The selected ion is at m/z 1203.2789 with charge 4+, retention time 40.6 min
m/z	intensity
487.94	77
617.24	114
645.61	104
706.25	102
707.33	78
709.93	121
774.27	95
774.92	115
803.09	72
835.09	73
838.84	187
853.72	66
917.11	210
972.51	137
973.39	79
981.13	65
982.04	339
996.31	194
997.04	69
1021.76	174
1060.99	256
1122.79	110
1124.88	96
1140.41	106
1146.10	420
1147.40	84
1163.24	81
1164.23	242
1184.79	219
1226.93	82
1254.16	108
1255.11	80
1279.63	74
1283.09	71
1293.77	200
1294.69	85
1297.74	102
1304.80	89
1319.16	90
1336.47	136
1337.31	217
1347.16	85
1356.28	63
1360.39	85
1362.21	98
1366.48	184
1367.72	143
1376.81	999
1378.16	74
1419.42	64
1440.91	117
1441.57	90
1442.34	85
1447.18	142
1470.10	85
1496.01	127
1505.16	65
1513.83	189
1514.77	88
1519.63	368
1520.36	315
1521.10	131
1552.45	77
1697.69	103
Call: [TMT6plex]-EEEGEK[TMT6plex]EEEEGQEEEEEEDEGAK[TMT6plex]S[Phospho]DQAEEGGSEK[TMT6plex] 75% / [TMT6plex]-EEEGEK[TMT6plex]EEEEGQEEEEEEDEGAK[TMT6plex]SDQAEEGGS[Phospho]EK[TMT6plex] 25%
The site of the modification is ambiguous.
Species: Homo sapiens
Peaks accounted for (best match): 706.25 is y5; 617.24 is b3; 645.61 is b7 2+; 709.93 is b8 2+; 774.27 is b9 2+; 838.84 is b10 2+; 996.31 is b13 2+; 1254.16 is b17 2+; 1440.91 is b20 2+; 1122.79 is b23 3+; 1283.09 is b27 3+; 917.11 is y14-H3PO4 2+

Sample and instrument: Taxonomy: Homo sapiens. Protease used: trypsin. MS2 spectra: CID, acquired on Orbitrap Fusion Lumos. Fragment m/z values are accurate only to about 0.5.